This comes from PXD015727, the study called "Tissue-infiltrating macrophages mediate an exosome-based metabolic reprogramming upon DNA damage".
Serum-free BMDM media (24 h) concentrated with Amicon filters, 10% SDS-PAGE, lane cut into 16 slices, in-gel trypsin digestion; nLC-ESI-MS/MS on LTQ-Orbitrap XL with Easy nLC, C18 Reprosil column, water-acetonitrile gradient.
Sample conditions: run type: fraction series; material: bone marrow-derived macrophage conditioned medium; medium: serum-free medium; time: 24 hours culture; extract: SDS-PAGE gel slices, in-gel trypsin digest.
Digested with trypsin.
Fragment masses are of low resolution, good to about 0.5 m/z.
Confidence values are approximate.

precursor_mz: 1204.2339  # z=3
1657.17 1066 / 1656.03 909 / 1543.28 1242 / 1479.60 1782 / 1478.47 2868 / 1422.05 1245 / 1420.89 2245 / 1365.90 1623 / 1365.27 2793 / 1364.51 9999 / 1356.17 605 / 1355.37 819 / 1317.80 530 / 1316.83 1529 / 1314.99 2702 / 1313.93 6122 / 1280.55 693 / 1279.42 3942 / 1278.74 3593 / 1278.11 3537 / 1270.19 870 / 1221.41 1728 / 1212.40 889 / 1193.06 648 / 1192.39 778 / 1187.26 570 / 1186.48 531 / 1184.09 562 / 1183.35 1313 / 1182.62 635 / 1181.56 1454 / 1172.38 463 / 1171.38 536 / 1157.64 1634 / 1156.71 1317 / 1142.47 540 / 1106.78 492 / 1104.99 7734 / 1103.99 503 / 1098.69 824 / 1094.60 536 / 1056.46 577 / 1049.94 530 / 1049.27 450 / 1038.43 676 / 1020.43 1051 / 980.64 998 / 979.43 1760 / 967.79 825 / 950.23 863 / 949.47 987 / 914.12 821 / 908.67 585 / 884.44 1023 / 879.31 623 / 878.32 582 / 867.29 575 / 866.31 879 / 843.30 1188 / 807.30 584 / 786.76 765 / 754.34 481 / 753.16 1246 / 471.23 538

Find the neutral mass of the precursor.
3609.680 Da, i.e. (m/z − 1.00728) × 3.

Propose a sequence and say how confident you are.
EGNPEEDITADQTNAQAAALYKVSDATGQM[+15.9949]NLTK
Estimated probability: 99%

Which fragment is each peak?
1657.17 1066 [?] / 1656.03 909 [y31(2+)] / 1543.28 1242 [?] / 1479.60 1782 [?] / 1478.47 2868 [y28(2+)] / 1422.05 1245 [?] / 1420.89 2245 [y27(2+)] / 1365.90 1623 [?] / 1365.27 2793 [?] / 1364.51 9999 [y26(2+)] / 1356.17 605 [?] / 1355.37 819 [y26-H2O(2+)] / 1317.80 530 [?] / 1316.83 1529 [b25(2+)] / 1314.99 2702 [?] / 1313.93 6122 [y25(2+)] / 1280.55 693 [?] / 1279.42 3942 [?] / 1278.74 3593 [?] / 1278.11 3537 [y24(2+)] / 1270.19 870 [?] / 1221.41 1728 [?] / 1212.40 889 [?] / 1193.06 648 [?] / 1192.39 778 [?] / 1187.26 570 [?] / 1186.48 531 [?] / 1184.09 562 [?] / 1183.35 1313 [?] / 1182.62 635 [y11+i] / 1181.56 1454 [y11] / 1172.38 463 [b11+i] / 1171.38 536 [b11] / 1157.64 1634 [?] / 1156.71 1317 [y22(2+)] / 1142.47 540 [y32(3+)] / 1106.78 492 [?] / 1104.99 7734 [?] / 1103.99 503 [?] / 1098.69 824 [?] / 1094.60 536 [y10] / 1056.46 577 [b10] / 1049.94 530 [?] / 1049.27 450 [y20(2+)] / 1038.43 676 [b10-H2O] / 1020.43 1051 [b20(2+)] / 980.64 998 [?] / 979.43 1760 [y9] / 967.79 825 [?] / 950.23 863 [?] / 949.47 987 [y18(2+)] / 914.12 821 [y17(2+)] / 908.67 585 [y8] / 884.44 1023 [b8] / 879.31 623 [?] / 878.32 582 [?] / 867.29 575 [?] / 866.31 879 [b8-H2O] / 843.30 1188 [y15(2+)] / 807.30 584 [y7] / 786.76 765 [?] / 754.34 481 [?] / 753.16 1246 [b7-H2O] / 471.23 538 [?]

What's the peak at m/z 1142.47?
The peak at m/z 1142.47 is y32(3+): the last 32 residues (NPEEDITADQTNAQAAALYKVSDATGQMNLTK), charge 3+.

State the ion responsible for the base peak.
That's y26(2+) at m/z 1364.51, in other words the last 26 residues (TADQTNAQAAALYKVSDATGQMNLTK), charge 2+.

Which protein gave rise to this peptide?
Macrophage-capping protein (Capg, Q99LB4), residues 233 to 266.

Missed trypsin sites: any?
Yes, 1: after K22.